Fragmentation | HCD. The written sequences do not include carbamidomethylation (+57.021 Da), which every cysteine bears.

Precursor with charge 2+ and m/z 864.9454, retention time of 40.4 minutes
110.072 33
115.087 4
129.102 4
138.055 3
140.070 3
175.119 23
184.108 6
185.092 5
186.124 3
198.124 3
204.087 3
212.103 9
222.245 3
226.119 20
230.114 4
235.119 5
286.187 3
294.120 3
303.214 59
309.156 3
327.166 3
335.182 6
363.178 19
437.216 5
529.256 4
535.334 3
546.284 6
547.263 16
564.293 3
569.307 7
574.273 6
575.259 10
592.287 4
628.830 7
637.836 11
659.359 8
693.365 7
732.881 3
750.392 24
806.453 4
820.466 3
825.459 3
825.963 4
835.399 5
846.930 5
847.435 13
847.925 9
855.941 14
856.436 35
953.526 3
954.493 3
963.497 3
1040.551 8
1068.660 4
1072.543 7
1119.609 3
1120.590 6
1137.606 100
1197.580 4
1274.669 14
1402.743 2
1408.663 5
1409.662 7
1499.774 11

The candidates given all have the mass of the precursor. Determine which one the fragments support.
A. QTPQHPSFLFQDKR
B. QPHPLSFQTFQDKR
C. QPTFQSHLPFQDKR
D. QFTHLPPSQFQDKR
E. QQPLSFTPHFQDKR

A
Matched b and y ions: 15 for A, 6 for B, 9 for C, 4 for D and 4 for E.

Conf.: very high
Peaks accounted for: 175.119 = y(1), 303.214 = y(2), 693.365 = y(5), 806.453 = y(6), 953.526 = y(7), 1040.551 = y(8), 1137.606 = y(9), 569.307 = y(9)(2+), 1274.669 = y(10), 637.836 = y(10)(2+), 1499.774 = y(12), 750.392 = y(12)(2+), 230.114 = b(2), 327.166 = b(3), 592.287 = b(5), 286.187 = y(2)-NH3, 1119.609 = y(9)-H2O, 1120.590 = y(9)-NH3, 628.830 = y(10)-H2O(2+), 212.103 = b(2)-H2O, 309.156 = b(3)-H2O, 437.216 = b(4)-H2O, 574.273 = b(5)-H2O, 575.259 = b(5)-NH3, 1408.663 = b(12)-H2O, 1409.662 = b(12)-NH3, 564.293 = a(5), 855.941 = precursor-H2O(2+), 856.436 = precursor-NH3(2+), 185.092 = PS internal, 198.124 = PQ-CO internal, 226.119 = PQ internal, 235.119 = HP internal, 363.178 = PQH internal, 547.263 = PQHPS internal, 110.072 = Imm-H